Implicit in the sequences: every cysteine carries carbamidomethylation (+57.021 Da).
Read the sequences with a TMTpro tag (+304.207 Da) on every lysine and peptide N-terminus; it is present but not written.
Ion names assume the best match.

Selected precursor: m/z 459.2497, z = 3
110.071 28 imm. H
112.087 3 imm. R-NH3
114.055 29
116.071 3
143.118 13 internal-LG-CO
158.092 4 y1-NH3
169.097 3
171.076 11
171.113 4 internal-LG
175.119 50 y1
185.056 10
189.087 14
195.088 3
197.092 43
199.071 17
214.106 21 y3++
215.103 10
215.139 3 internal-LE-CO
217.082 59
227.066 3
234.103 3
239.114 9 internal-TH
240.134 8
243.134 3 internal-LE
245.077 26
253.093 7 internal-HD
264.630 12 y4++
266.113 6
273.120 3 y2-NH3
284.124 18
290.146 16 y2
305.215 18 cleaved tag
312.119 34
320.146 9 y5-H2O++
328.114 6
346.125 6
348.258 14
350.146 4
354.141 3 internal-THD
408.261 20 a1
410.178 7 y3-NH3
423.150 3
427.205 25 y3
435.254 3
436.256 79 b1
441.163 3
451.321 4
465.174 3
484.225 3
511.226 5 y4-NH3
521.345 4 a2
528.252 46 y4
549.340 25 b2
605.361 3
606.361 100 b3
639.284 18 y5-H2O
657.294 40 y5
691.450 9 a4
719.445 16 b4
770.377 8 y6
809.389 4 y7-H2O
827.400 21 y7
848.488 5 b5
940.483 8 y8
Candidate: MLGLETHDR
Chance of being right: 99%
Other candidates: none in contention
PTMs: only the fixed ones; Elemental formula: C52[13C]7H99N15[15N]2O18S; Calculated monoisotopic mass: 1374.7250 Da; Mass error: +1.6 ppm; Protein: COP9 signalosome complex subunit 5 (COPS5, Q92905); Taxon: Homo sapiens; Measured neutral mass: 1374.727 Da; Cleavage: one end was not made by the enzyme

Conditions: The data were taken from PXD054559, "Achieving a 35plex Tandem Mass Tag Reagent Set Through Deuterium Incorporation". The sample material stems from Homo sapiens. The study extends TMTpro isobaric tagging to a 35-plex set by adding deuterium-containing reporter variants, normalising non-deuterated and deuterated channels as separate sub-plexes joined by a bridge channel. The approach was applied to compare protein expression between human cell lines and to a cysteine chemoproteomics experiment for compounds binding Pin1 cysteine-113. Cell lysis in 8 M urea/EPPS, reduction (TCEP), alkylation (iodoacetamide), chloroform-methanol precipitation, Lys-C/trypsin digestion, TMTpro/TMTproD labelling with bridge channel, pooling, Sep-Pak desalting; Orbitrap Exploris 480 / Eclipse LC-MS/MS. Sample conditions: material: cells. The digestion used trypsin. The fragmentation method was HCD.